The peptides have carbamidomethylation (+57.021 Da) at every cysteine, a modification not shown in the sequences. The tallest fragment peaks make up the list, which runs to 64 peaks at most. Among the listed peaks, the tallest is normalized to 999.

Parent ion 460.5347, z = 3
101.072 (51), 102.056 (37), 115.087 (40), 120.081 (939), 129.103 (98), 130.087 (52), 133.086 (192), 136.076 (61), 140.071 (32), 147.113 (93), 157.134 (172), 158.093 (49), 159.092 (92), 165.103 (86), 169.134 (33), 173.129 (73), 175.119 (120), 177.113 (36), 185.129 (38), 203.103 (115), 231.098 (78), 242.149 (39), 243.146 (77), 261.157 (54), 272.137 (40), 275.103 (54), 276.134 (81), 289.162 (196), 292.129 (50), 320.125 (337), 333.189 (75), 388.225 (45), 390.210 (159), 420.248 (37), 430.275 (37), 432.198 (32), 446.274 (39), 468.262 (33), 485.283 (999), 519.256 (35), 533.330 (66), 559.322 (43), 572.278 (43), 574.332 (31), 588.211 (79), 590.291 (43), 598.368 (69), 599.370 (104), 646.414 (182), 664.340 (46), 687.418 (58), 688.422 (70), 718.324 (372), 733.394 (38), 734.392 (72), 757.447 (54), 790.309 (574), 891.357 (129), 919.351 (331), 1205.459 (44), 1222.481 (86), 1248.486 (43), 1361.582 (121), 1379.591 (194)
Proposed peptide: INVYFDEATGGR plus a calcium ion in place of two protons (+37.947 Da), site not determined (toss-up)
Neutral mass: 1378.582 Da
Fragment assignments: Imm-F (120.081), b6 (790.309), b7 (919.351), y3 (289.162), precursor (1379.591), y4 (390.210), a7 (891.357), y1 (175.119), Imm-Y (136.076), y1-17 (158.093), y6-18 (572.278), y6 (590.291), y11-18 (1248.486), y3-17 (272.137), Imm-E (102.056)

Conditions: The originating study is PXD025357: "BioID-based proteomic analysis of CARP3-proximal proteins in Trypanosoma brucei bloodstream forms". Derived from Trypanosoma brucei. Sample details: material: cells; time: bloodstream form. Enzyme: trypsin. The spectra were recorded on Q Exactive. Note that fragments of known charge are reported as if singly charged.